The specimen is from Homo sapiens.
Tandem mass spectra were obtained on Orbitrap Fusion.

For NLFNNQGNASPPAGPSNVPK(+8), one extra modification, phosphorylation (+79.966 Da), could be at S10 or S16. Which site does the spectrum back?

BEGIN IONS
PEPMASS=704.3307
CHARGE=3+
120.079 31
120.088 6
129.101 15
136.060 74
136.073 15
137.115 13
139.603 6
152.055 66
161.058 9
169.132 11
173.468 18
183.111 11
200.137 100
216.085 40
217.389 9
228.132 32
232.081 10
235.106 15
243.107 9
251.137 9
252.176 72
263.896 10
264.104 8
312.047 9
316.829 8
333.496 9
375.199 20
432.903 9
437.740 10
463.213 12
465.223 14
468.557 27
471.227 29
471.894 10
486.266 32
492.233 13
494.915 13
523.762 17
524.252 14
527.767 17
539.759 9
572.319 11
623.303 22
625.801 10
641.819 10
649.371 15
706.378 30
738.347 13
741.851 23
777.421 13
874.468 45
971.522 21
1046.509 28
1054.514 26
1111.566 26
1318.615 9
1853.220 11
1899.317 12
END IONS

Compatible with y10++ at 486.266, y7 at 706.378 and y9 at 874.468: S10. Not compatible: S16. The modified residue is S10: NLFNNQGNAS(ph)PPAGPSNVPK(+8).

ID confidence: 0.99
Peak labels: 200.137 -> a2; 252.176 -> y2; 874.468 -> y9; 486.266 -> y10++; 228.132 -> b2; 120.079 -> imm F; 706.378 -> y7; 471.227 -> b4-H2O; 1111.566 -> y12-H3PO4; 971.522 -> y10; 375.199 -> b3; 649.371 -> y6; 137.115 -> y1-H2O; 777.421 -> y8; 641.819 -> y14-H3PO4++; 437.740 -> y9++; 243.107 -> int. NQ